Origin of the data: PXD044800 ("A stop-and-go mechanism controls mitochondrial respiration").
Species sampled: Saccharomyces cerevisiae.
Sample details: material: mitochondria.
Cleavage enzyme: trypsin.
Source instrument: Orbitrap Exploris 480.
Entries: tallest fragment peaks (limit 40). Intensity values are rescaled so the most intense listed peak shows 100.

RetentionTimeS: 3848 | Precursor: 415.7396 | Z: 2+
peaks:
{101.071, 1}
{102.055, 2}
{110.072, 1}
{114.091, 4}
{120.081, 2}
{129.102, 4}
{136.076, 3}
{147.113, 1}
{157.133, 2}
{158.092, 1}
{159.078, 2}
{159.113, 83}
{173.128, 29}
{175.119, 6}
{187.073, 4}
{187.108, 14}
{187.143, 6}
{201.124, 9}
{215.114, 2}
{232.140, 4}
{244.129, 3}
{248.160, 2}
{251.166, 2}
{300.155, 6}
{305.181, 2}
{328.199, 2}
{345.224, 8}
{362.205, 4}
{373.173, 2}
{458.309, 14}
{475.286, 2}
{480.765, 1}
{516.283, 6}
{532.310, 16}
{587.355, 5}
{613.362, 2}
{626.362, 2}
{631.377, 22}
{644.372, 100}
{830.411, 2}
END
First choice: VSGLDIAR [0.75]
Fragment annotation: y1 +R = 175.119, y5 = 587.355, y6 +G = 644.372, b2 +VS = 187.108, b3 +G = 244.129, y1-NH3 = 158.092, y6-H2O = 626.362, a2 = 159.113, int(DIA) = 300.155, int(SGLD) = 373.173
Probable second peptide in the scan: SLVGLGGTK (2+, m/z 416.25): y1 = 147.113, b2 = 201.124, y2 = 248.160, y3 = 305.181, y4 = 362.205, y5 = 475.286, y6 = 532.310, y7 = 631.377